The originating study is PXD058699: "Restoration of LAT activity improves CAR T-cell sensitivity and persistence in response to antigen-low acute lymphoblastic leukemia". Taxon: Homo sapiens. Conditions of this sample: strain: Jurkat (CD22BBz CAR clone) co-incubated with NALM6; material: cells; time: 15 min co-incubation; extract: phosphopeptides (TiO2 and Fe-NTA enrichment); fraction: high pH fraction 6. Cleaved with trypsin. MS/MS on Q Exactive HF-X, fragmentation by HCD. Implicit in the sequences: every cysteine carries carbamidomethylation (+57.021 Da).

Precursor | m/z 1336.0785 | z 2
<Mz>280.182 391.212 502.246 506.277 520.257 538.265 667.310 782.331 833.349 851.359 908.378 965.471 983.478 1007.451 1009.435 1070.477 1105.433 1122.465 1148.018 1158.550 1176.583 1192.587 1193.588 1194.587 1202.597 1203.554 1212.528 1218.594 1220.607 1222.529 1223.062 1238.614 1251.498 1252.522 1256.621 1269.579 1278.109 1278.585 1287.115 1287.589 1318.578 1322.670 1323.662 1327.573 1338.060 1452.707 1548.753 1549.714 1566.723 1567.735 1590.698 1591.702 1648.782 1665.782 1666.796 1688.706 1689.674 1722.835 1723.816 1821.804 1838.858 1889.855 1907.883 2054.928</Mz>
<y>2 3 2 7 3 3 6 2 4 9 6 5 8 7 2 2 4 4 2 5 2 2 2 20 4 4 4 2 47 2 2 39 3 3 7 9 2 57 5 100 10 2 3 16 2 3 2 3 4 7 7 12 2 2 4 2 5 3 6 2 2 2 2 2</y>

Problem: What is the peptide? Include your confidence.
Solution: EEK[Label:2H(4)]ESEDK[Label:2H(4)]PEIEDVGS[Phospho]DEEEEK[Label:2H(4)], 99%

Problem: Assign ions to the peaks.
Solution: parent-NH3²⁺ (1327.573); y14-H3PO4 isotope (1591.702); b7 (851.359); b8 (983.478); y14-H3PO4 (1590.698); y9-H3PO4 (1007.451); y5 (667.310); y8-H3PO4 (908.378); b8-H2O (965.471); y9 (1105.433); b14 isotope (1666.796); b7-H2O (833.349); y10-H3PO4 (1122.465); b13 (1566.723); b4 (520.257); b13-NH3 (1549.714); b15 (1722.835); b11 isotope (1323.662); y11-H3PO4 (1251.498); y4 (538.265); b3 (391.212); b14 (1665.782); b14-NH3 (1648.782); b11 (1322.670); y2 (280.182); y14 (1688.706); b4-H2O (502.246); y6 (782.331)

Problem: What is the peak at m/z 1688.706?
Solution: That peak, m/z 1688.706, is y14: the last 14 residues (PEIEDVGSDEEEEK), charge 1+.